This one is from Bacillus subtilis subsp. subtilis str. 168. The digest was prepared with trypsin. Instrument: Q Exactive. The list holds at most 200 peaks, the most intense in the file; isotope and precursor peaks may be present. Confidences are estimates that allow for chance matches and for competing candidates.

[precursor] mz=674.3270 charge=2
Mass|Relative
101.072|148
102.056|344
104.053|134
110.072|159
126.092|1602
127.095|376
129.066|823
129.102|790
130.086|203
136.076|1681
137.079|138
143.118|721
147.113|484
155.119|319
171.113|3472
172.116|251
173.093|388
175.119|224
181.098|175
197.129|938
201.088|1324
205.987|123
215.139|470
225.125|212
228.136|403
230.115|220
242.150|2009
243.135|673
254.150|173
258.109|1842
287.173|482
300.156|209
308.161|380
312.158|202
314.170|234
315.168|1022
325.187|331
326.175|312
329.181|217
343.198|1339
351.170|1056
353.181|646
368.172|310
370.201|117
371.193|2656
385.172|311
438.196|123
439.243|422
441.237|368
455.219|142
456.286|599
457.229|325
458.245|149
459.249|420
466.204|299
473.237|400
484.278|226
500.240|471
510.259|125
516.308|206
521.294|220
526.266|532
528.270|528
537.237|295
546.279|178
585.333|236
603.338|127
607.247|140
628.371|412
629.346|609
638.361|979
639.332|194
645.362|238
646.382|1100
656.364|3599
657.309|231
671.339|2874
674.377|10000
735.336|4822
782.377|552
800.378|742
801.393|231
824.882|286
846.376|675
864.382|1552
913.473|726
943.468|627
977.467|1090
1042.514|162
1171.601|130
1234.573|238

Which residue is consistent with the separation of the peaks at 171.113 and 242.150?
The match is alanine (A): gap 71.037, residue mass 71.037.

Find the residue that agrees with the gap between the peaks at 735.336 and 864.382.
With a residue mass of 129.043, glutamate (E) matches the gap of 129.046.

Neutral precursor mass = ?
1346.639 Da, i.e. (m/z − 1.00728) × 2.

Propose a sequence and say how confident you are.
LGAEIEPTADGM(ox)K [0.99]

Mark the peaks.
147.11 [y1]; 351.17 [y3]; 466.20 [y4]; 537.24 [y5]; 735.34 [y7]; 368.17 [y7^2]; 864.38 [y8]; 977.47 [y9]; 1234.57 [y12]; 171.11 [b2]; 242.15 [b3]; 371.19 [b4]; 484.28 [b5]; 129.10 [y1-H2O]; 130.09 [y1-NH3]; 287.17 [y3-CH4SO]; 473.24 [y5-CH4SO]; 671.34 [y7-CH4SO]; 800.38 [y8-CH4SO]; 846.38 [y8-H2O]; 1042.51 [y10-CH4SO]; 353.18 [b4-H2O]; 143.12 [a2]; 343.20 [a4]; 456.29 [a5]; 258.11 [internal GAE]; 314.17 [internal AEI]; 385.17 [internal PTAD]; 441.24 [internal IEPT]; 102.06 [imm. E]; 104.05 [imm. M]; 172.12 [b2 iso1]

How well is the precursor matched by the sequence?
Error in ppm: +0.5 (calculated m/z 674.3267).

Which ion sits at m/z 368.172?
The peak at m/z 368.172 is y7^2: the last 7 residues (PTADGMK), charge 2+.